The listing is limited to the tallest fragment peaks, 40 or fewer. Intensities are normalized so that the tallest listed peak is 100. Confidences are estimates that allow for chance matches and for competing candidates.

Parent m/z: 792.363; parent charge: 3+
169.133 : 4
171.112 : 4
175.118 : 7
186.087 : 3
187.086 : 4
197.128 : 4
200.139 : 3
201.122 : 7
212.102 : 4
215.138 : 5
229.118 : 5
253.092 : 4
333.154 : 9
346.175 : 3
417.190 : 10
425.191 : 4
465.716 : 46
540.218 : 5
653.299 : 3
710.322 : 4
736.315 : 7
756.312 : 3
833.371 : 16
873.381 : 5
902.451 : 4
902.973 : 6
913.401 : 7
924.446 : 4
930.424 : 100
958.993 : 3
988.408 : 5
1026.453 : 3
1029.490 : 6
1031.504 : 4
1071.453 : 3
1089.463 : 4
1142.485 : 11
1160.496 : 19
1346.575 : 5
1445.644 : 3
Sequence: TWHDLGYDTAWVPPNC(+57.02)GMVR (almost certain, 99%)
Modified residues: carbamidomethylation on C16; Chemical formula: C106H151N29O30S2; Monoisotopic mass: 2374.0623 Da; Bonds covered: 13 of 19
Annotated peaks: 169.133 -> internal-VP-CO; 171.112 -> internal-LG; 175.118 -> y(1)+; 197.128 -> internal-VP; 201.122 -> internal-DL-CO; 212.102 -> internal-PN; 229.118 -> internal-DL; 253.092 -> internal-HD; 417.190 -> y(7)++; 425.191 -> b(3)+; 465.716 -> y(8)++; 540.218 -> b(4)+; 653.299 -> b(5)+; 710.322 -> b(6)+; 736.315 -> y(6)+; 833.371 -> y(7)+; 873.381 -> b(7)+; 913.401 -> y(8)-NH3+; 930.424 -> y(8)+; 988.408 -> b(8)+; 1029.490 -> y(9)+; 1071.453 -> b(9)-H2O+; 1089.463 -> b(9)+; 1142.485 -> b(10)-H2O+; 1160.496 -> b(10)+; 1346.575 -> b(11)+; 1445.644 -> b(12)+

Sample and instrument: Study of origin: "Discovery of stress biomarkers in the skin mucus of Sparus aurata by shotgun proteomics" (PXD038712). Sample organism: Sparus aurata. Gilthead seabream were exposed to mild and more intense levels of different stressors (overcrowding, repeated net-handling, hypoxia) in triplicate tanks, with four fish per tank sampled. Skin mucus proteomes were profiled by shotgun proteomics to find minimally invasive stress biomarkers and stress-related pathway changes. Sample conditions: material: skin mucus; treatment: hypoxia. enzyme=trypsin. Instrument | Q Exactive.